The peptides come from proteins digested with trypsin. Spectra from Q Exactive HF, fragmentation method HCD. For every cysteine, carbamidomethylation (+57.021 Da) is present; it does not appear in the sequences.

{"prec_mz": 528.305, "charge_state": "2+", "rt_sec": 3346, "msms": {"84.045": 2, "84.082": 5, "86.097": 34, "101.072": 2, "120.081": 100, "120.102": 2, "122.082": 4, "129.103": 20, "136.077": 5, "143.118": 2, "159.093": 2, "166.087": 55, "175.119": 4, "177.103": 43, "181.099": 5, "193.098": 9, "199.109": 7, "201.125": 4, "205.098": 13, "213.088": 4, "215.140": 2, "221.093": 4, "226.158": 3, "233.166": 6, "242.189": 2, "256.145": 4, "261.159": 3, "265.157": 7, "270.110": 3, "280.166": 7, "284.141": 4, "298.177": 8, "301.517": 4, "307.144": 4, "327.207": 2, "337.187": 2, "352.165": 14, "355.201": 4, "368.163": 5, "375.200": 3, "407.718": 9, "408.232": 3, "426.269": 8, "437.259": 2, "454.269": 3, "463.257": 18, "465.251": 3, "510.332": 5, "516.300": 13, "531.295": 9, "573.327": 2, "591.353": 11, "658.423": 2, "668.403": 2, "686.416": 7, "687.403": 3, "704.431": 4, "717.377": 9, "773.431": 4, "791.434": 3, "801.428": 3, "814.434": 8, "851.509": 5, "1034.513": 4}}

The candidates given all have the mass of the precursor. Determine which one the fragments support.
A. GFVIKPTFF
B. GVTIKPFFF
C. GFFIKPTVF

Choice C, GFFIKPTVF. Matched b and y ions: 3 for A, 1 for B and 9 for C.

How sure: confident
Interpreted peaks: 120.08 imm(F), 166.09 y1, 177.10 a2, 86.10 imm(L/I), 463.26 y4, 352.17 b3, 205.10 b2, 591.35 y5, 298.18 internal PTV, 280.17 internal PTV-H2O, 686.42 y6-H2O, 265.16 y2, 199.11 internal PT, 233.17 internal FI-CO, 181.10 internal PT-H2O, 84.08 imm(K-NH3), 851.51 y7, 201.13 internal TV, 704.43 y6, 773.43 b7-H2O, 465.25 b4, 408.23 internal FFI, 687.40 y6-NH3, 226.16 internal KP, 261.16 internal FI, 437.26 a4, 242.19 internal IK, 337.19 b6-NH3++